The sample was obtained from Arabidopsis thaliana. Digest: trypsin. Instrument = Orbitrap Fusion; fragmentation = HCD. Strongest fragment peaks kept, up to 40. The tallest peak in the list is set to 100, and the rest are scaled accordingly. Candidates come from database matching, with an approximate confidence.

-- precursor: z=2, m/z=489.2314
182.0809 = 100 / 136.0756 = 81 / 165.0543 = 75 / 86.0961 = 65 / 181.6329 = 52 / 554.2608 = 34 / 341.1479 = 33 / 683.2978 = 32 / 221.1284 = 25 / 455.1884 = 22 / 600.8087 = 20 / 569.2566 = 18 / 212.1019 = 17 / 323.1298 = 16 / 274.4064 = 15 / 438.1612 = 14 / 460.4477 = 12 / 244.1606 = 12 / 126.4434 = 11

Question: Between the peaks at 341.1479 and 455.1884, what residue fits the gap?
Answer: The match is asparagine (N): gap 114.0405, residue mass 114.0429.

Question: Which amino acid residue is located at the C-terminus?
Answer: Tyrosine, written Y.

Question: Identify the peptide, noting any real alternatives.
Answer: NPENVELY
Confidence: very high, 99%

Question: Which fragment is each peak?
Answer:
86.10: L/I immonium
136.08: Y immonium
182.08: y1
212.10: b2
323.13: b3-H2O
341.15: b3
438.16: b4-NH3
455.19: b4
554.26: b5
569.26: int PENVE
683.30: b6

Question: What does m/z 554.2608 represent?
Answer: m/z 554.2608 = b5; the first 5 residues (NPENV), charge 1+.

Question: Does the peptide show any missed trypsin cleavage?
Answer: No missed sites.